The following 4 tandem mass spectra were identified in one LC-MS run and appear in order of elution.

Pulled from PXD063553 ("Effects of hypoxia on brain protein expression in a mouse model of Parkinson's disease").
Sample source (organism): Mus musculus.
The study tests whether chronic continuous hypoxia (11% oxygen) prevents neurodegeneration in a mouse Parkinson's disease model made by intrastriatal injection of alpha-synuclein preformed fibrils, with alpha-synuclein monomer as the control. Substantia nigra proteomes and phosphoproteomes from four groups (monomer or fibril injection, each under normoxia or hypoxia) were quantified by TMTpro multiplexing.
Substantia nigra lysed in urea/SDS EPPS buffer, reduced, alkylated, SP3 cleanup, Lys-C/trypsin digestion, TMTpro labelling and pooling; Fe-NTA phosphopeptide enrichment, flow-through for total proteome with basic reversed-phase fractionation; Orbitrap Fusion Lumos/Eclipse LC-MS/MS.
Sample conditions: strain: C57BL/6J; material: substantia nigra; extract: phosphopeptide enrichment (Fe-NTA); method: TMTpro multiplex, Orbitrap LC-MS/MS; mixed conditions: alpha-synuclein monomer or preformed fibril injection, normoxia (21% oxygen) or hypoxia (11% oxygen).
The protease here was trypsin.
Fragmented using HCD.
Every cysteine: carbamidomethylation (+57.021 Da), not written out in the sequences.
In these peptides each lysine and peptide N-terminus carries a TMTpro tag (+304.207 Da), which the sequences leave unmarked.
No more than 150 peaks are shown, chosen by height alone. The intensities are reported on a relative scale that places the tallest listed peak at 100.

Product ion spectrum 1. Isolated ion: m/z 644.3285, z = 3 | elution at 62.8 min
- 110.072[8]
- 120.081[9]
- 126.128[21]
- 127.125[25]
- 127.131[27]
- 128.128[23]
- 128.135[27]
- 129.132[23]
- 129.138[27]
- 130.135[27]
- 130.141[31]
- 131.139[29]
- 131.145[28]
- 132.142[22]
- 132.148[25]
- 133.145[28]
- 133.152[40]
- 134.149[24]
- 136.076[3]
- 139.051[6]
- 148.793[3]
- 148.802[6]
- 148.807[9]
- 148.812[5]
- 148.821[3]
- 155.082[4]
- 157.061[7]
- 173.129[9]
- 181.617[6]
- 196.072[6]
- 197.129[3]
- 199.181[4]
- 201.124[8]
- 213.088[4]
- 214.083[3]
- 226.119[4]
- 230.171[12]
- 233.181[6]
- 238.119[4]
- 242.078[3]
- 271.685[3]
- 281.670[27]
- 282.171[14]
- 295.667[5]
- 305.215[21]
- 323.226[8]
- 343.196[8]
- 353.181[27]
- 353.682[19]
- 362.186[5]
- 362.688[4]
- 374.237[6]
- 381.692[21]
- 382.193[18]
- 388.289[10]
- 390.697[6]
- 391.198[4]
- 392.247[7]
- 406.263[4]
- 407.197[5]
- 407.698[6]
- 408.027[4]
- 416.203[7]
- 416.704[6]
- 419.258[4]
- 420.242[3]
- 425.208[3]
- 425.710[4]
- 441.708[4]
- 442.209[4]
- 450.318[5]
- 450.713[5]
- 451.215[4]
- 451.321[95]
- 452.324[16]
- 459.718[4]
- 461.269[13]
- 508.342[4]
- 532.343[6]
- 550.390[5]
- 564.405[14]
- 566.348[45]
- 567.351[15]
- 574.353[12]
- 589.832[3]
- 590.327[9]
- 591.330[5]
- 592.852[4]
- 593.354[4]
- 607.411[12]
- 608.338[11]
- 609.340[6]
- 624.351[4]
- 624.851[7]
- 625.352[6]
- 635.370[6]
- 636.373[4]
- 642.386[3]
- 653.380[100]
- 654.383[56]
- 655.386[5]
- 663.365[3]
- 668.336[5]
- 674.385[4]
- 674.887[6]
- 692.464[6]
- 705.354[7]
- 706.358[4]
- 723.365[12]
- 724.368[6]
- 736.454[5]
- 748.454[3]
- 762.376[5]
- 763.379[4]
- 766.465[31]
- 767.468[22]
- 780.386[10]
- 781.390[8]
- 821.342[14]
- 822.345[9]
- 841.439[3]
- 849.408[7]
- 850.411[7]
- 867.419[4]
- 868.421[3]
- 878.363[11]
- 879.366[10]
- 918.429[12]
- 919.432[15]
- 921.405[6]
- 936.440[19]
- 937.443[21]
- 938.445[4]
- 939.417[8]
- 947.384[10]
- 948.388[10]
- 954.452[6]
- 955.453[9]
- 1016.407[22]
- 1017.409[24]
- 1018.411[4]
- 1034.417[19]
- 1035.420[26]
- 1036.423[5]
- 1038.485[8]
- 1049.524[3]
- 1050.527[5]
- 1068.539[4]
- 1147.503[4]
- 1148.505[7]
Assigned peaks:
451.321: y1 +K
566.348: y2 +D
653.380: y3 +S
766.465: y4 +L
392.247: b1 +S
821.342: b4 +S[+79.9663]FD
878.363: b5 +G
635.370: y3-H2O
748.454: y4-H2O
461.269: b2-H3PO4
608.338: b3-H3PO4
723.365: b4-H3PO4
780.386: b5-H3PO4
867.419: b6-H3PO4
947.384: b6-H2O
954.452: b7-H3PO4
1034.417: b7-H2O
1147.503: b8-H2O
120.081: F immonium
305.215: whole tag
126.128: tag reporter
127.125: tag reporter
127.131: tag reporter
128.128: tag reporter
128.135: tag reporter
129.132: tag reporter
129.138: tag reporter
130.135: tag reporter
130.141: tag reporter
131.139: tag reporter
131.145: tag reporter
132.142: tag reporter
132.148: tag reporter
133.145: tag reporter
133.152: tag reporter
134.149: tag reporter
452.324: y1 isotope
567.351: y2 isotope
609.340: b3-H3PO4 isotope
636.373: y3-H2O isotope
654.383: y3 isotope
655.386: y3 2nd isotope
724.368: b4-H3PO4 isotope
767.468: y4 isotope
781.390: b5-H3PO4 isotope
822.345: b4 isotope
868.421: b6-H3PO4 isotope
879.366: b5 isotope
948.388: b6-H2O isotope
Suggested sequence: SS[+79.9663]FDGSSLLSDK (confidence 0.90); S[+79.9663]SFDGSSLLSDK (confidence 0.05)

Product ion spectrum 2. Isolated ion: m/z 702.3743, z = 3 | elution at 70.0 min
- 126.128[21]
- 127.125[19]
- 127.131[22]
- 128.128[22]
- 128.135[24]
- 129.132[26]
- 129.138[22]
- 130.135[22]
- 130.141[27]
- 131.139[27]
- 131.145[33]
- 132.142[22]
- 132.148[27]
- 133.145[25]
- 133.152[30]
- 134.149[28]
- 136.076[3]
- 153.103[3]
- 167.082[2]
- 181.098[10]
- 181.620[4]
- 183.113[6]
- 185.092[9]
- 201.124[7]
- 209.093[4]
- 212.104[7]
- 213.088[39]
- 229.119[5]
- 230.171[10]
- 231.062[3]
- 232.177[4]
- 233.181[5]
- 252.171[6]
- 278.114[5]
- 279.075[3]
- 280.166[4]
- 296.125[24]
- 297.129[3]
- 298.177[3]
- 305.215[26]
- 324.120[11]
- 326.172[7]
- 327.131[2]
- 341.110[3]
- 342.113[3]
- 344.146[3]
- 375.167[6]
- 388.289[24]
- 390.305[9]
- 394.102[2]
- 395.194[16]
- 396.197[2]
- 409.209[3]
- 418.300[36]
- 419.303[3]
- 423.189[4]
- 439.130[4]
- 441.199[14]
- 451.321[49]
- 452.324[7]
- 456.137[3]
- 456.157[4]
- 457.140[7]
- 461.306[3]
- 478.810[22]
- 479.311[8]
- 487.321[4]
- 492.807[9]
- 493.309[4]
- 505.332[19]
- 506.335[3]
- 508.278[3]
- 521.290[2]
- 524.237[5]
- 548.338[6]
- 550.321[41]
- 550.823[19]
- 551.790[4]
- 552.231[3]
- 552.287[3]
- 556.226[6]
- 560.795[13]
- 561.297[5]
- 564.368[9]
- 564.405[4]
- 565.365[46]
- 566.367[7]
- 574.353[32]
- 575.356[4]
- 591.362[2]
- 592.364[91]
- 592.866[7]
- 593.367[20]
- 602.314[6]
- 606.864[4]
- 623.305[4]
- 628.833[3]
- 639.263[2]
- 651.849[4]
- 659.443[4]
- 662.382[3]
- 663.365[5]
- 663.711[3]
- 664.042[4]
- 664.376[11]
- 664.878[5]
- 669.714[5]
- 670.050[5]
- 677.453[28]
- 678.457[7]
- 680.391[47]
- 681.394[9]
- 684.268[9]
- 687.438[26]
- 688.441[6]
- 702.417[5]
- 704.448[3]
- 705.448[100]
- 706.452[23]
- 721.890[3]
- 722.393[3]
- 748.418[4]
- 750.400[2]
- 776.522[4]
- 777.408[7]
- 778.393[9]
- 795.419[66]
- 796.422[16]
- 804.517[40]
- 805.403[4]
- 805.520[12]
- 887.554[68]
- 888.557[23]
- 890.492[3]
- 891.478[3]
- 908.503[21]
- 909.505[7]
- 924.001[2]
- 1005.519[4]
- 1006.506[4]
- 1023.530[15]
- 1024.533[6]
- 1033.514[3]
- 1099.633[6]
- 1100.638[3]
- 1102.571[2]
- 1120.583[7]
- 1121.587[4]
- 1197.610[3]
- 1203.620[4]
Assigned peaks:
451.321: y1 +K
565.365: y2 +N
680.391: y3 +D
795.419: y4 +D
908.503: y5 +L
1023.530: y6 +D
1120.583: y7 +P
560.795: y7++
418.300: b1 +I
505.332: b2 +S
592.364: b3 +S
705.448: b4 +I
804.517: b5 +V
1197.610: b8 +T[+79.9663]PD
548.338: y2-NH3
662.382: y3-H2O
663.365: y3-NH3
777.408: y4-H2O
778.393: y4-NH3
890.492: y5-H2O
891.478: y5-NH3
1005.519: y6-H2O
1006.506: y6-NH3
1102.571: y7-H2O
551.790: y7-H2O++
1203.620: y8-H3PO4
602.314: y8-H3PO4++
651.849: y9-H3PO4++
487.321: b2-H2O
574.353: b3-H2O
687.438: b4-H2O
887.554: b6-H3PO4
1099.633: b8-H3PO4
390.305: a1
564.368: a3
677.453: a4
776.522: a5
669.714: prec-H3PO4+++
183.113: internal SI-H2O
185.092: internal PD-CO
201.124: internal SI
213.088: internal PD
229.119: internal DL
231.062: internal DD
279.075: internal T[+79.9663]P
326.172: internal PDL
344.146: internal DLD
394.102: internal T[+79.9663]PD
441.199: internal PDLD
556.226: internal PDLDD
305.215: whole tag
126.128: tag reporter
127.125: tag reporter
127.131: tag reporter
128.128: tag reporter
128.135: tag reporter
129.132: tag reporter
129.138: tag reporter
130.135: tag reporter
130.141: tag reporter
131.139: tag reporter
131.145: tag reporter
132.142: tag reporter
132.148: tag reporter
133.145: tag reporter
133.152: tag reporter
134.149: tag reporter
419.303: b1 isotope
452.324: y1 isotope
506.335: b2 isotope
552.287: y7-H2O++ isotope
561.297: y7++ isotope
566.367: y2 isotope
575.356: b3-H2O isotope
593.367: b3 isotope
670.050: prec-H3PO4+++ isotope
678.457: a4 isotope
681.394: y3 isotope
688.441: b4-H2O isotope
706.452: b4 isotope
796.422: y4 isotope
805.520: b5 isotope
888.557: b6-H3PO4 isotope
909.505: y5 isotope
1024.533: y6 isotope
1100.638: b8-H3PO4 isotope
1121.587: y7 isotope
Suggested sequence: ISSIVT[+79.9663]PDLDDNK (confidence 0.99)

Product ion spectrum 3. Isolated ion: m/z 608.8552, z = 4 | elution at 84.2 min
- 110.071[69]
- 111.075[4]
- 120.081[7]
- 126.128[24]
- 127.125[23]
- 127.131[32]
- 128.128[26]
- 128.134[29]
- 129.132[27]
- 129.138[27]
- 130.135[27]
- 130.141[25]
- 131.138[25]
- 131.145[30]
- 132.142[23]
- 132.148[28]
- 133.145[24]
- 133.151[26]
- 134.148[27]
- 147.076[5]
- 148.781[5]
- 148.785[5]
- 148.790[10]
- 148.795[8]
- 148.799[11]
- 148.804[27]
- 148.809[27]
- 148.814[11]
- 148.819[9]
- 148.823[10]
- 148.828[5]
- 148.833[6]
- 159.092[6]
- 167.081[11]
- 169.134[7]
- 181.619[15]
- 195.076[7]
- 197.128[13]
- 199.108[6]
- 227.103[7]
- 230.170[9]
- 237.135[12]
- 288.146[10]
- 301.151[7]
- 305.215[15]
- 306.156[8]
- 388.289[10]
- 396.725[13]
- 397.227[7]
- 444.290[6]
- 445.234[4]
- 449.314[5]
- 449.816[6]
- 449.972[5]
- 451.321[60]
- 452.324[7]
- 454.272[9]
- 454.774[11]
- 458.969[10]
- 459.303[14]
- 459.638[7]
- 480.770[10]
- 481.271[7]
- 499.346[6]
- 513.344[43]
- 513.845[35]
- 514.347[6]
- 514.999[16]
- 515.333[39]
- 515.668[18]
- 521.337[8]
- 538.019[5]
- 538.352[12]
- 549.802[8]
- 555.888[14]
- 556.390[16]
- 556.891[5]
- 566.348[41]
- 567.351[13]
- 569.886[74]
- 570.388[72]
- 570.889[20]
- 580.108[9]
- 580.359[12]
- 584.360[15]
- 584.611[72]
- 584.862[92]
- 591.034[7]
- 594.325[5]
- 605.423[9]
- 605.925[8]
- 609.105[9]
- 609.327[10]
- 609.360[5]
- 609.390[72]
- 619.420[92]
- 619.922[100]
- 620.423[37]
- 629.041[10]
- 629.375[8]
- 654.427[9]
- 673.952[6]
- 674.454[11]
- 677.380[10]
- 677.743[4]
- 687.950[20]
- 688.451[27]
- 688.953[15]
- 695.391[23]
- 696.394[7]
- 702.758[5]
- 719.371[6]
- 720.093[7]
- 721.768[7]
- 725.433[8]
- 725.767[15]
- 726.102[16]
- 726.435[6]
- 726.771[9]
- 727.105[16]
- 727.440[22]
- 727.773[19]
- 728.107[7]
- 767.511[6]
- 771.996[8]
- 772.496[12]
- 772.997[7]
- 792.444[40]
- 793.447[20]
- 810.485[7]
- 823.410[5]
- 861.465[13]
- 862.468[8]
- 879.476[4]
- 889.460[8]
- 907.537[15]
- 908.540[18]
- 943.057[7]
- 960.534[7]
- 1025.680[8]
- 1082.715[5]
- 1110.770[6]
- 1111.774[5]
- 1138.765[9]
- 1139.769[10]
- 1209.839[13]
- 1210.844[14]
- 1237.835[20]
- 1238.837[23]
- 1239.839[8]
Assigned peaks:
451.321: y1 +K
566.348: y2 +D
695.391: y3 +E
792.444: y4 +P
396.725: y4++
449.314: b5++
1025.680: b6 +Q
513.344: b6++
1138.765: b7 +L
569.886: b7++
1237.835: b8 +V
619.420: b8++
687.950: b9++ +H
458.969: b9+++
677.380: y3-H2O
861.465: y5-H3PO4
960.534: y6-H3PO4
480.770: y6-H3PO4++
654.427: b3-NH3
767.511: b4-NH3
771.996: b11-H3PO4++
1110.770: a7
1209.839: a8
584.360: prec-H3PO4++++
110.071: H immonium
305.215: whole tag
126.128: tag reporter
127.125: tag reporter
127.131: tag reporter
128.128: tag reporter
128.134: tag reporter
129.132: tag reporter
129.138: tag reporter
130.135: tag reporter
130.141: tag reporter
131.138: tag reporter
131.145: tag reporter
132.142: tag reporter
132.148: tag reporter
133.145: tag reporter
133.151: tag reporter
134.148: tag reporter
111.075: H immonium isotope
397.227: y4++ isotope
449.816: b5++ isotope
452.324: y1 isotope
459.303: b9+++ isotope
459.638: b9+++ 2nd isotope
481.271: y6-H3PO4++ isotope
513.845: b6++ isotope
514.347: b6++ 2nd isotope
567.351: y2 isotope
570.388: b7++ isotope
570.889: b7++ 2nd isotope
619.922: b8++ isotope
620.423: b8++ 2nd isotope
688.451: b9++ isotope
688.953: b9++ 2nd isotope
696.394: y3 isotope
772.496: b11-H3PO4++ isotope
772.997: b11-H3PO4++ 2nd isotope
793.447: y4 isotope
862.468: y5-H3PO4 isotope
1111.774: a7 isotope
1139.769: b7 isotope
1210.844: a8 isotope
1238.837: b8 isotope
1239.839: b8 2nd isotope
Suggested sequence: RPLILQLVHVS[+79.9663]PEDK (confidence 0.99)

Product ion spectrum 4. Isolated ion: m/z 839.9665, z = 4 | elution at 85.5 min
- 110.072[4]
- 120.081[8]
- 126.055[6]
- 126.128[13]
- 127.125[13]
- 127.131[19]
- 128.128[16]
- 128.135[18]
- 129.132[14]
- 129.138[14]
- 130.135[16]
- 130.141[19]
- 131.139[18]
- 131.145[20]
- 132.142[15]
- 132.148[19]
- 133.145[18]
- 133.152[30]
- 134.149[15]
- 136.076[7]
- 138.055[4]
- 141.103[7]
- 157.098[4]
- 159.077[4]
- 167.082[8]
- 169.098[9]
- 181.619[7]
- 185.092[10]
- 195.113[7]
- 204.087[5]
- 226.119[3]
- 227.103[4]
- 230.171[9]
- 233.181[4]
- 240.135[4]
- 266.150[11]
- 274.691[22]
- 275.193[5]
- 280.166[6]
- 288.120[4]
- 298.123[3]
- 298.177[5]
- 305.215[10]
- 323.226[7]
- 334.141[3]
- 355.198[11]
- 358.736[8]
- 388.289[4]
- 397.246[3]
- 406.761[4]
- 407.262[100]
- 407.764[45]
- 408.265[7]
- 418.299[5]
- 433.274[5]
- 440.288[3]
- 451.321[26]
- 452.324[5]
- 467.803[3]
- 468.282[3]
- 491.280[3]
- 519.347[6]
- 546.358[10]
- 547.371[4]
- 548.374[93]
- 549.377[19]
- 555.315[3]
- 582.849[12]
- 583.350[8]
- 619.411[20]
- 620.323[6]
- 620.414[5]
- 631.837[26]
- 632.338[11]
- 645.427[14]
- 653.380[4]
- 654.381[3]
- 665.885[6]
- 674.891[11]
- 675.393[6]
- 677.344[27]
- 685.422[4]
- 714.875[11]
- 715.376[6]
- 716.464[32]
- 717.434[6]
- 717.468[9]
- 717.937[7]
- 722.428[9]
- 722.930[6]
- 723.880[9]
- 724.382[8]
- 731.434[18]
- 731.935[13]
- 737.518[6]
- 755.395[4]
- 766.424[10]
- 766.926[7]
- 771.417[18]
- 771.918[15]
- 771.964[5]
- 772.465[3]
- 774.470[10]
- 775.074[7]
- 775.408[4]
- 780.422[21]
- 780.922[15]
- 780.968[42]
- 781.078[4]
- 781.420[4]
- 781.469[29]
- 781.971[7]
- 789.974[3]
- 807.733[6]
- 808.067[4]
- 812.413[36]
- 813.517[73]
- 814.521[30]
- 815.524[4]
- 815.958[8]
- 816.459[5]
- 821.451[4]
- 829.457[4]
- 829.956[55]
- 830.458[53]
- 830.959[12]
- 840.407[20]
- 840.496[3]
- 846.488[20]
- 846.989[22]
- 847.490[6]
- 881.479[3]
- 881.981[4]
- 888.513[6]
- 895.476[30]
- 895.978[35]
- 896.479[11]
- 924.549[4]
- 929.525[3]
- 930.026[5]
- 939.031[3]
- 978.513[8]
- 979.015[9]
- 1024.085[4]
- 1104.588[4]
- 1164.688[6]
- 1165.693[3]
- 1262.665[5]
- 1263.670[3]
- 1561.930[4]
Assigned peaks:
451.321: y1 +K
548.374: y2 +P
274.691: y2++
619.411: y3 +A
716.464: y4 +P
358.736: y4++
813.517: y5 +P
407.262: y5++
737.518: b1 +K
1262.665: b5
631.837: b5++
723.880: b7++ +PS
780.422: b8++ +I
829.956: b9++ +V
895.476: b10++ +M
924.549: y6-H2O
467.803: b3-H3PO4++
1164.688: b5-H3PO4
582.849: b5-H3PO4++
674.891: b7-H3PO4++
714.875: b7-H2O++
731.434: b8-H3PO4++
771.417: b8-H2O++
780.968: b9-H3PO4++
821.451: b9-NH3++
846.488: b10-H3PO4++
978.513: b12-H2O++
141.103: internal PA-CO
157.098: internal PS-CO
159.077: internal SA
167.082: internal PS-H2O
169.098: internal PA
185.092: internal PS
195.113: internal PP
227.103: internal EP
266.150: internal PPA
280.166: internal PSI-H2O
288.120: internal SAE
298.177: internal PSI
355.198: internal PSIG
397.246: internal PSIV
468.282: internal PSIGL
555.315: internal PSIGLS
305.215: whole tag
126.128: tag reporter
127.125: tag reporter
127.131: tag reporter
128.128: tag reporter
128.135: tag reporter
129.132: tag reporter
129.138: tag reporter
130.135: tag reporter
130.141: tag reporter
131.139: tag reporter
131.145: tag reporter
132.142: tag reporter
132.148: tag reporter
133.145: tag reporter
133.152: tag reporter
134.149: tag reporter
275.193: y2++ isotope
407.764: y5++ isotope
408.265: y5++ 2nd isotope
452.324: y1 isotope
549.377: y2 isotope
583.350: b5-H3PO4++ isotope
620.414: y3 isotope
632.338: b5++ isotope
675.393: b7-H3PO4++ isotope
715.376: b7-H2O++ isotope
717.468: y4 isotope
724.382: b7++ isotope
731.935: b8-H3PO4++ isotope
771.918: b8-H2O++ isotope
780.922: b8++ isotope
781.420: b8++ 2nd isotope
781.469: b9-H3PO4++ isotope
781.971: b9-H3PO4++ 2nd isotope
814.521: y5 isotope
815.524: y5 2nd isotope
830.458: b9++ isotope
830.959: b9++ 2nd isotope
846.989: b10-H3PO4++ isotope
847.490: b10-H3PO4++ 2nd isotope
895.978: b10++ isotope
896.479: b10++ 2nd isotope
979.015: b12-H2O++ isotope
1165.693: b5-H3PO4 isotope
1263.670: b5 isotope
Suggested sequence: KQS[+79.9663]TEPSIVMPSIGLSAEPPAPK (confidence 0.95)